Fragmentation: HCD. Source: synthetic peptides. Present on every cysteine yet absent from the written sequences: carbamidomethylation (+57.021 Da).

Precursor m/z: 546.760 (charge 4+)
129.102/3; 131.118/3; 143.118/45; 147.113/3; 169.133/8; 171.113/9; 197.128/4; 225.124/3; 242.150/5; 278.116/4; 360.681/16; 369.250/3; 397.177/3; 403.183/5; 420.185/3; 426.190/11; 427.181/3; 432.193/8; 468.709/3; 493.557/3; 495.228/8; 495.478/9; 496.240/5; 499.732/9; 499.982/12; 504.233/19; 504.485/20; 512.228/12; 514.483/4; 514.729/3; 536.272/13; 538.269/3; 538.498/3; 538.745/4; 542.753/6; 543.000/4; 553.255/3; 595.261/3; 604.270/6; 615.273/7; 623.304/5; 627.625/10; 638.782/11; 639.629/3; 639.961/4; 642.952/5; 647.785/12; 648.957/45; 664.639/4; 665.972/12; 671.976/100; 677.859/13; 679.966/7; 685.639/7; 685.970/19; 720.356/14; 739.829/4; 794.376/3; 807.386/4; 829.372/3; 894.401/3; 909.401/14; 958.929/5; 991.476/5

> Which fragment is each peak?
129.102: y1-H2O | 143.118: a2 | 147.113: y1 | 169.133: PV-CO internal | 171.113: b2 | 197.128: PV internal | 360.681: y6 2+ | 427.181: PVDD internal | 496.240: y9 2+ | 504.233: y18 4+ | 504.485: y18 4+ isotope | 536.272: y4 | 623.304: y5 | 639.629: y17 3+ | 639.961: y17 3+ isotope | 671.976: y18 3+ | 720.356: y6 | 794.376: y14 2+ | 807.386: y7 | 909.401: y16 2+ | 958.929: y17 2+ | 991.476: y9

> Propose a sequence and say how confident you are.
GIPVDDTDRHSPSSPSPYEK
How sure: 99%